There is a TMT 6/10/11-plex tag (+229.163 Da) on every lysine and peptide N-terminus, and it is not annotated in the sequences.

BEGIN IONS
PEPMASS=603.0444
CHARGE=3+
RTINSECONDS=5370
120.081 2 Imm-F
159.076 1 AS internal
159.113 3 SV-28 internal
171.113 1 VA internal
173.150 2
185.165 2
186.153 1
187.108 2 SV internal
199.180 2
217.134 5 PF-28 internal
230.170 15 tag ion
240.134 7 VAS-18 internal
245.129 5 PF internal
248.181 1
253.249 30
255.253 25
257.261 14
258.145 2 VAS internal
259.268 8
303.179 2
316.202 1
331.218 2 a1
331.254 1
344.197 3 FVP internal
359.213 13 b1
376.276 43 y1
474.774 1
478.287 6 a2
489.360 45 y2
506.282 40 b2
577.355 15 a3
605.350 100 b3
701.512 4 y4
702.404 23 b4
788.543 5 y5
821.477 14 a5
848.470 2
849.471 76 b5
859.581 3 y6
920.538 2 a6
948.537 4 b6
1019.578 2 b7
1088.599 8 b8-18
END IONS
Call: EFVPFVASVLIK 0.99
Matched intensity: 83%; Bond coverage: 10 of 11; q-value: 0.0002; Measured neutral mass: 1806.111 Da; Residues whose order the peaks leave open: V9-L10

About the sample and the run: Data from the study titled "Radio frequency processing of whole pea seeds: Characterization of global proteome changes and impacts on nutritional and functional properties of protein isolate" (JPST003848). Source species: Lathyrus oleraceus subsp. oleraceus. Experimental condition: material: seed protein isolate. The enzyme used for digestion was trypsin. The peptides were measured on Q Exactive.